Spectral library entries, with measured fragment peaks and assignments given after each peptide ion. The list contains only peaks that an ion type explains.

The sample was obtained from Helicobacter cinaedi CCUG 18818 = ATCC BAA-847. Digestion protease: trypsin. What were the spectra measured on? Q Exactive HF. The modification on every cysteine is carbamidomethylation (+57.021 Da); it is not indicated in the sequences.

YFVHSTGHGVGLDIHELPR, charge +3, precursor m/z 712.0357
110.0717 92 Imm-H
120.0811 29 Imm-F
136.0757 50 Imm-Y
175.1190 19 y(1)
225.0981 15 int. HS
237.1348 21 int. VH
255.1442 12 y(2)-NH3
272.1720 39 y(2)
283.1438 100 a(2)
311.1392 73 b(2)
326.1823 54 y(5)(2+)
382.7247 21 y(6)(2+)
383.1679 12 int. HSTG
385.2558 40 y(3)
465.2167 18 b(8)(2+)
493.7264 43 b(9)(2+)
514.2995 57 y(4)
519.2687 13 a(4)
525.2898 19 y(9)(2+)
547.2631 13 b(4)
571.7767 13 b(11)(2+)
575.6353 22 y(16)(3+)
651.3582 69 y(5)
671.8684 16 y(12)(2+)
685.8252 19 b(13)(2+)
700.3815 11 y(13)(2+)
750.8987 13 y(14)(2+)
764.4419 68 y(6)
785.4186 12 y(15)-H2O(2+)
794.4151 40 y(15)(2+)
853.9402 20 y(16)-H2O(2+)
862.9456 39 y(16)(2+)
879.4676 51 y(7)
912.4854 15 y(17)(2+)
992.5542 16 y(8)
1049.5763 81 y(9)
1148.6434 19 y(10)
1205.6620 49 y(11)
Estimated confidence: confident

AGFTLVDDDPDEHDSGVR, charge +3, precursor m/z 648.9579
110.0715 4 Imm-H
120.0810 94 Imm-F
175.1190 15 y(1)
185.0921 5 int. DP-CO
185.1652 17 int. LV-CO
187.1077 6 int. VD-CO
187.1440 31 int. TL-CO
197.1280 10 int. TL-H2O
203.0663 4 int. DS
213.0870 11 int. DP
213.1599 6 int. LV
215.1034 9 int. VD
215.1386 17 int. TL
221.1282 8 int. FT-CO
231.0616 7 int. DD
231.1123 13 int. FT-H2O
249.1232 8 int. FT
276.1348 11 b(3)
288.1348 13 int. GFT-H2O
306.1441 10 int. GFT
330.1291 6 int. VDD
331.2095 4 y(3)
335.6679 6 y(6)(2+)
342.1295 6 int. PDE
346.0880 11 int. DDD
359.1715 18 b(4)-H2O
377.1793 14 b(4)
391.1834 11 y(7)-H2O(2+)
400.1857 9 y(7)(2+)
401.2186 5 y(4)-NH3
418.2405 43 y(4)
445.1552 8 int. VDDD
457.7032 7 y(8)(2+)
472.2530 9 b(5)-H2O
497.2256 11 y(9)-H2O(2+)
506.2283 100 y(9)(2+)
533.2681 29 y(5)
554.7357 4 y(10)-H2O(2+)
563.7419 17 y(10)(2+)
594.2167 6 int. PDEHD
669.7651 5 y(12)-H2O(2+)
670.3293 34 y(6)
678.7684 33 y(12)(2+)
728.3028 22 y(13)(2+)
781.3557 6 y(7)-H2O
784.8484 5 y(14)(2+)
799.3682 27 y(7)
914.3940 18 y(8)
1011.4493 75 y(9)
1126.4760 8 y(10)
1241.5006 9 y(11)
1356.5341 13 y(12)
Estimated confidence: confident